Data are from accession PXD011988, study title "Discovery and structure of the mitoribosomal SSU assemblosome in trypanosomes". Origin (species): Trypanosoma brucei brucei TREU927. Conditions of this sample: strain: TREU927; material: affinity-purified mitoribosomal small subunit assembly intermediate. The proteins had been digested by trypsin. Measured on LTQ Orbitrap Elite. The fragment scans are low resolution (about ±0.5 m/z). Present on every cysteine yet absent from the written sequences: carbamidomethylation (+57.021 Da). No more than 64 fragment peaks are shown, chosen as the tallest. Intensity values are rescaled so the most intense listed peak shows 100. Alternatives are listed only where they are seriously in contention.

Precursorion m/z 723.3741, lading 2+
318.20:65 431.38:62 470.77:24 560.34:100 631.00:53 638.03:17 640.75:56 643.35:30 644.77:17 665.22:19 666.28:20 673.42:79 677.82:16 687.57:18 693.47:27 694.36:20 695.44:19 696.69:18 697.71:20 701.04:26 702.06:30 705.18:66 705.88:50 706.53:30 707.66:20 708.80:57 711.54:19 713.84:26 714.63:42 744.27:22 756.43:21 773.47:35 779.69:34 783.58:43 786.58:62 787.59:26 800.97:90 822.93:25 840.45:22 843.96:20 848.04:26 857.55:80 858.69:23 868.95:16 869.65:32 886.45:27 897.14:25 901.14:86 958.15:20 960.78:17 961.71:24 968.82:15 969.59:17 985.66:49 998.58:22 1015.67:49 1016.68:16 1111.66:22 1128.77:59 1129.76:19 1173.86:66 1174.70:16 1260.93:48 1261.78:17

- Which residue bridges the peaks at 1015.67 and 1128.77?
  A difference of 113.10 is observed; it matches leucine or isoleucine (L/I), residue mass 113.08.

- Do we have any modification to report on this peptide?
  No, none.

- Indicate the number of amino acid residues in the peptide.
  A total of 14 residues.

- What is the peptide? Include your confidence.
  NASGMQALLEIGNK, very strong, 99%

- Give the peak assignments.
  318.20 [y3], 431.38 [y4], 560.34 [y5], 631.00 [y12++], 643.35 [b7-NH3], 673.42 [y6], 714.63 [prec-H2O++], 756.43 [b8-NH3], 773.47 [b8], 786.58 [y7], 787.59 [y7 isotope], 857.55 [y8], 858.69 [y8 isotope], 886.45 [b9], 985.66 [y9], 998.58 [b10-NH3], 1015.67 [b10], 1016.68 [b10 isotope], 1111.66 [b11-NH3], 1128.77 [b11], 1129.76 [b11 isotope], 1173.86 [y11], 1174.70 [y11 isotope], 1260.93 [y12], 1261.78 [y12 isotope]

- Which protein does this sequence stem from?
  PROP1-like PPR domain-containing protein (TB927.1.2990, Q4GYS4), residues 88 to 101.